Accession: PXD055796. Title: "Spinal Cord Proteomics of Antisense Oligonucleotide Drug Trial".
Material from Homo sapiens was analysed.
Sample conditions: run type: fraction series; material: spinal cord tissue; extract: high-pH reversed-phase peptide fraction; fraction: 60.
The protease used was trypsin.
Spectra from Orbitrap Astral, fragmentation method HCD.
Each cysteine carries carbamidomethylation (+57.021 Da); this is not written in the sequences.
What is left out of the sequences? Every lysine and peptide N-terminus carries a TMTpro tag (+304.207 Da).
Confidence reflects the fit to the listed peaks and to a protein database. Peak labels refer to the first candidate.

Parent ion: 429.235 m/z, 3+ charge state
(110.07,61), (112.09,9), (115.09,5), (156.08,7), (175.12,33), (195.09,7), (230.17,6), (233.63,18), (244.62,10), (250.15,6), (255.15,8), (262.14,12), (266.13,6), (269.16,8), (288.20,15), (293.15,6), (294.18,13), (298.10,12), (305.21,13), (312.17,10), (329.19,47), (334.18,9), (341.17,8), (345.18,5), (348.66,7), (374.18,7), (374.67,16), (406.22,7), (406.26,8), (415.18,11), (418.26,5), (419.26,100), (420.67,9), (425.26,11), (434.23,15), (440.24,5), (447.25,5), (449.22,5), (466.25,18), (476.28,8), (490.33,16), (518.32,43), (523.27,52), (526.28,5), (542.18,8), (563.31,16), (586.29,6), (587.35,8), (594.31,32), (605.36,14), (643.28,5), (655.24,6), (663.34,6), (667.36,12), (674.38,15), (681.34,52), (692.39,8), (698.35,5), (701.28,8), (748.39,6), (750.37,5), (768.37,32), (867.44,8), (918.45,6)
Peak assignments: y1 +R at 175.12, y3 +GP at 329.19, y4 +H at 466.25, y4^2+ at 233.63, y5 +G at 523.27, y5^2+ at 262.14, y6 +A at 594.31, y7 +S at 681.34, y7^2+ at 341.17, y8 +S at 768.37, y9 +V at 867.44, y9^2+ at 434.23, b1 +N at 419.26, b2 +V at 518.32, b3 +S at 605.36, b4 +S at 692.39, y2-NH3 at 255.15, y3-NH3 at 312.17, y4-NH3 at 449.22, y7-H2O at 663.34, y8-H2O at 750.37, b3-H2O at 587.35, b4-H2O at 674.38, a2 at 490.33, int(GH) at 195.09, int(VSSA) at 345.18, immonium H at 110.07, immonium R-NH3 at 112.09, whole tag at 305.21
Call: NVSSAGHGPR (99%)
PTMs: only the fixed ones
Chemical formula: C47[13C]7H89N17[15N]2O17
Calculated monoisotopic mass: 1284.6859 Da
Share of listed intensity explained: 70%
Backbone bonds with an ion: 8 of 9
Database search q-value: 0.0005
From protein: GRB2-associated-binding protein 2 (GAB2, Q9UQC2)
Position in protein: 130-139
Taxon: Homo sapiens
Measured neutral mass: 1284.683 Da